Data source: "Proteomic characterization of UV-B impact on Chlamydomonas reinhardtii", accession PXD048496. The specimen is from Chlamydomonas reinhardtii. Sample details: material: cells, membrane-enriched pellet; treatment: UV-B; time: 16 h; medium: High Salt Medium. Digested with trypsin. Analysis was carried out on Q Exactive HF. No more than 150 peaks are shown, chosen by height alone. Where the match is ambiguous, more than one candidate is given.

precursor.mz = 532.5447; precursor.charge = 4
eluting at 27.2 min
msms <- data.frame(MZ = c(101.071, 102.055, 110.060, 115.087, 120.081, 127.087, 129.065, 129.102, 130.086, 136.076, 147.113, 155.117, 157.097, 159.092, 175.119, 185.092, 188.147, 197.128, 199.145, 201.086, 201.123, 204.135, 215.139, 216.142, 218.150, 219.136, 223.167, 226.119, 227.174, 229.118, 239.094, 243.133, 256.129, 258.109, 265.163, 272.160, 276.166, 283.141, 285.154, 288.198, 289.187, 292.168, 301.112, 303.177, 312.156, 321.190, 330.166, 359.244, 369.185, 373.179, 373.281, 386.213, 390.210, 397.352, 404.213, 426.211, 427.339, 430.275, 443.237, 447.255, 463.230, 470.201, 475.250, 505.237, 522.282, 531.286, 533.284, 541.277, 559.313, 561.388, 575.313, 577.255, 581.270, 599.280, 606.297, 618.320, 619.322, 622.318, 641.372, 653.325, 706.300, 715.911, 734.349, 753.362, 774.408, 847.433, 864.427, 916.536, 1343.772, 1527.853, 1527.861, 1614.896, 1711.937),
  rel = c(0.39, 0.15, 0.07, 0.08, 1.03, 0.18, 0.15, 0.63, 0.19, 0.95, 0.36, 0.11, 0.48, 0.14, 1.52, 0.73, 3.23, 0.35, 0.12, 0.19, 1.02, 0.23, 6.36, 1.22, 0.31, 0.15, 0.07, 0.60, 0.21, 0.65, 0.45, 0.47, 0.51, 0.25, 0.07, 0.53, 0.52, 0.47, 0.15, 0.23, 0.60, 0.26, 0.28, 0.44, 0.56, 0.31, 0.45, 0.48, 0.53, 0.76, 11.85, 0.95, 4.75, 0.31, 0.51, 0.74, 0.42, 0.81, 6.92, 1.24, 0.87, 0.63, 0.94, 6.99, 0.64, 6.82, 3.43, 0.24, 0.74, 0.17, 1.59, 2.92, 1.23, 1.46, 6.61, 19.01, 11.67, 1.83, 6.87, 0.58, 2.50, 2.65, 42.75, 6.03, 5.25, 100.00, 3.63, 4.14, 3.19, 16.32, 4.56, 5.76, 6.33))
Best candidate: ATATAPSPSLADKFKPNAIAR 90%
Modifications: none | Theoretical neutral mass: 2126.1484 Da | Share of listed intensity explained: 11% | Bond coverage: 9 of 20 | Source protein: Protochlorophyllide reductase, chloroplastic (PORA, Q39617) | Position in protein: 58-78 | Specificity: one end was not made by the enzyme
Peak assignments: imm F (120.081) | y1 (175.119) | b3-H2O (226.119) | y6++ (321.190) | y4 (430.275) | y6 (641.372) | y13++ (715.911) | y8 (916.536) | y12 (1343.772) | y14 (1527.861) | y15 (1614.896) | y16 (1711.937)